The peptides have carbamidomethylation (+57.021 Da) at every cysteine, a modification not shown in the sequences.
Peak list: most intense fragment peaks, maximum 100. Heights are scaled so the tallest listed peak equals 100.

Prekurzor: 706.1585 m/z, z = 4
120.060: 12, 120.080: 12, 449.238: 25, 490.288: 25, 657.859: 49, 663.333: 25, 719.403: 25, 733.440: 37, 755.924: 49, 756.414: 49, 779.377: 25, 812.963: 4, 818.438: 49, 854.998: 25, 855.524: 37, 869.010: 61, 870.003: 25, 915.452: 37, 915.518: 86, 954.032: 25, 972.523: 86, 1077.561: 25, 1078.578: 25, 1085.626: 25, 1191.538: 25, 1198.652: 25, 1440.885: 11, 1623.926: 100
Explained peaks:
mz,ion
818.438,y8
915.518,y9
972.523,y10
1085.626,y11
733.440,b6
657.859,b12^2
755.924,b14^2
1623.926,b15
869.010,b16^2
120.080,F immonium
Likeliest peptide: RSTFKLPNSPSVPVILIGPGTGIAPFR
Match confidence: 0.90
Mods: none
Theoretical neutral mass: 2820.6014 Da
Error: +1.2 ppm
Explained intensity: 55%
Backbone bonds with an ion: 8 of 26
Neutral mass: 2820.605 Da
Order not fixed by the main ion series: R1-L6, P7-V12, P13-V14, G20-R27

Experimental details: Sample conditions: organism: Schwanniomyces etchellsii; strain: CECT 11406; material: yeast cells. The digest was prepared with trypsin. Note that the instrument was TripleTOF 6600+.